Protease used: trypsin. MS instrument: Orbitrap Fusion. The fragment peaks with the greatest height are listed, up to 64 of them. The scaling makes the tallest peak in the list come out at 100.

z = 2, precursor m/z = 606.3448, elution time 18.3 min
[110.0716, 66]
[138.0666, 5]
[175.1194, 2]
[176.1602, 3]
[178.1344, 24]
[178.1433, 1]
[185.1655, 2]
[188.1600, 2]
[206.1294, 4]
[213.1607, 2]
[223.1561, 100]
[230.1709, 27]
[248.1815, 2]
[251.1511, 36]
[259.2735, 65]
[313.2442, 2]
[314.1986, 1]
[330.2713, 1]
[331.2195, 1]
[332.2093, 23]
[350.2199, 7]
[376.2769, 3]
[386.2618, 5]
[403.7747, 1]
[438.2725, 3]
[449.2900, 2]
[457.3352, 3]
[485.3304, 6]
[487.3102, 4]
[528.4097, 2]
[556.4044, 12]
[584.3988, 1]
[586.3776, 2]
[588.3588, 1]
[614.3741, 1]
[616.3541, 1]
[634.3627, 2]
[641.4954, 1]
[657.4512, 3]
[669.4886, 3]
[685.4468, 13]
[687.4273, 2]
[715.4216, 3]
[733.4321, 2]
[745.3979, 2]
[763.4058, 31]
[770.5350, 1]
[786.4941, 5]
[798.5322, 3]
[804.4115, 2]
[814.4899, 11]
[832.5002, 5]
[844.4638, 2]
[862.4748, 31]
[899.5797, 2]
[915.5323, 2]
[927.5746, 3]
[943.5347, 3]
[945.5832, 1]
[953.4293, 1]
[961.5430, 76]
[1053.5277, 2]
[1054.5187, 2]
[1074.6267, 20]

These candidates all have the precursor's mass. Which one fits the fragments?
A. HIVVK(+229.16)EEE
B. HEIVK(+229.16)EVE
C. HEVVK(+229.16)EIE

HIVVK(+229.16)EEE, option A.

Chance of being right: 0.98
Peak annotations:
  110.0716 H immonium
  185.1655 internal IV-CO
  213.1607 internal IV
  223.1561 a2
  230.1709 intact tag
  251.1511 b2
  332.2093 b3-H2O
  350.2199 b3
  403.7747 b5^2
  449.2900 b4
  457.3352 internal VK(+229.16)
  487.3102 internal K(+229.16)E
  556.4044 internal VVK(+229.16)
  586.3776 internal VK(+229.16)E
  616.3541 internal K(+229.16)EE
  669.4886 internal IVVK(+229.16)
  685.4468 internal VVK(+229.16)E
  715.4216 internal VK(+229.16)EE
  745.3979 y4-H2O
  763.4058 y4
  844.4638 y5-H2O
  862.4748 y5
  943.5347 y6-H2O
  961.5430 y6
  1074.6267 y7